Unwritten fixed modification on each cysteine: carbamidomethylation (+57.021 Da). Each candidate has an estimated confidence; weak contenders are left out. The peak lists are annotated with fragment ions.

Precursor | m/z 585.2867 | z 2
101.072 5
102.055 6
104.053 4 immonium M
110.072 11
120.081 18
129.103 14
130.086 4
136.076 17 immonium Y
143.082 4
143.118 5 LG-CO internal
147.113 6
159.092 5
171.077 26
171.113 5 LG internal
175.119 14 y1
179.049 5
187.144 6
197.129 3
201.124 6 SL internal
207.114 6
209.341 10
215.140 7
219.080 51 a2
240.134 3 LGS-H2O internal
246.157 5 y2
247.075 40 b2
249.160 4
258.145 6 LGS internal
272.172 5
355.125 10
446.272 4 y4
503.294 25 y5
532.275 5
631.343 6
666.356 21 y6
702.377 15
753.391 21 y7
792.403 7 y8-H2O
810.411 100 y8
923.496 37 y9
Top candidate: DMLGSYGSLAR
Confidence in the match: high, 99%
Molecular formula: C49H80N14O17S
Calculated mass: 1168.5547 Da
Precursor error: +3.6 ppm
Bonds covered: 8 of 10
Neutral mass: 1168.559 Da
Residues the ladder does not order: D1-M2, S8-L9

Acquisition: Sample from Homo sapiens. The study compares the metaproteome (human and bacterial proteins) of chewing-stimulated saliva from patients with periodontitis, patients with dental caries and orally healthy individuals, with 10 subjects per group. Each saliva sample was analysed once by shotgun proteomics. Conditions of this sample: material: stimulated saliva; extract: LysC and trypsin digest; method: nano-LC C18 reversed phase, Q Exactive HF, top12 DDA HCD. These are HCD spectra.